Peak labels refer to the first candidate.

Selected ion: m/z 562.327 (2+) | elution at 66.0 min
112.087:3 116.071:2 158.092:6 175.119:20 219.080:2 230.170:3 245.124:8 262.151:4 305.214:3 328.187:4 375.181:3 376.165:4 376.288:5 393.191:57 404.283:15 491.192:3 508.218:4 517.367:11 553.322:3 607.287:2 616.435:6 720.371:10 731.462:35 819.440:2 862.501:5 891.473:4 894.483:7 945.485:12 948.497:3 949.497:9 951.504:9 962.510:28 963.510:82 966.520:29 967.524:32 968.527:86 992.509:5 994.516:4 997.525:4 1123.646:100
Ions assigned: y1 +R 175.119, y2 +S 262.151, y3 +M 393.191, y4 +D 508.218, y5 +V 607.287, y6 +L 720.371, b1 +(+304.21)-V 404.283, b2 +L 517.367, b3 +V 616.435, b4 +D 731.462, b5 +M 862.501, y1-NH3 158.092, y2-NH3 245.124, y3-H2O 375.181, y3-NH3 376.165, y4-NH3 491.192, a1 376.288, p-H2O²⁺ 553.322, p 1123.646, LVD internal 328.187, imm(R-NH3) 112.087, whole tag 305.214
Candidate: (+304.21)-VLVDMSR
Certainty: firm, 99%
Intensity explained: 49%
Bond coverage: 6 of 6
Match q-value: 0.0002
Taxon: Rattus norvegicus
Neutral mass: 1122.639 Da
Residues whose order the peaks leave open: none

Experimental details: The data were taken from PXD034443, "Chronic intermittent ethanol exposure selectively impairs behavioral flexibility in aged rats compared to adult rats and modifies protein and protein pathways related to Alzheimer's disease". This one is from Rattus norvegicus. Conditions of this sample: material: hippocampus; time: young adult (8 weeks old at start); tmt mix: ethanol gavage and water gavage rats; fraction: 8. The digesting enzyme was trypsin. Acquisition was done on Q Exactive HF.